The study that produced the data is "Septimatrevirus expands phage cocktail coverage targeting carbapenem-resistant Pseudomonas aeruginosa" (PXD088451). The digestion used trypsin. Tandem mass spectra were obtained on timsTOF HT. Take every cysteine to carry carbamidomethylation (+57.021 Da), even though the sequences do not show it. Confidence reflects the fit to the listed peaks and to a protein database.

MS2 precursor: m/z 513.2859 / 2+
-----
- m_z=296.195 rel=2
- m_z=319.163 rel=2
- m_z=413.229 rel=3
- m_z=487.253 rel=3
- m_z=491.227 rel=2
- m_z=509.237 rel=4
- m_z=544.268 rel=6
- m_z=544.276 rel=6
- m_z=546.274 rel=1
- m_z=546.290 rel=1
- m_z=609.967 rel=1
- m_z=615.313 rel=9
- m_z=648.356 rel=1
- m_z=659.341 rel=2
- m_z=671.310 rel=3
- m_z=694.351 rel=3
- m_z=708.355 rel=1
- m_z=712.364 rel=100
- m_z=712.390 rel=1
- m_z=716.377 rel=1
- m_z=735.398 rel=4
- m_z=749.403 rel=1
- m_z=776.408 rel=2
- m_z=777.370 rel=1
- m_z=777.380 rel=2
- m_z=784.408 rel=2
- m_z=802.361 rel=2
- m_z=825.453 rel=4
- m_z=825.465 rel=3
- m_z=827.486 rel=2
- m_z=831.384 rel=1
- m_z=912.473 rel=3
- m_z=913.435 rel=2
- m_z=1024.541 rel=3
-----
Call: LSIPAGPADGK
Confidence in the match: very high
Runners-up: none
Calculated mass: 1024.5553 Da; Explained intensity: 75%; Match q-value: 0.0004; Precursor neutral mass: 1024.557 Da; Order not shown by the fragments: P7-A8, D9-K11
Interpreted peaks:
712.364,y8
615.313,y7
544.276,y6
509.237,internal PAGPAD
825.453,y9
912.473,y10
487.253,y5
413.229,y9^2
694.351,y8-18
319.163,y3
296.195,b3-18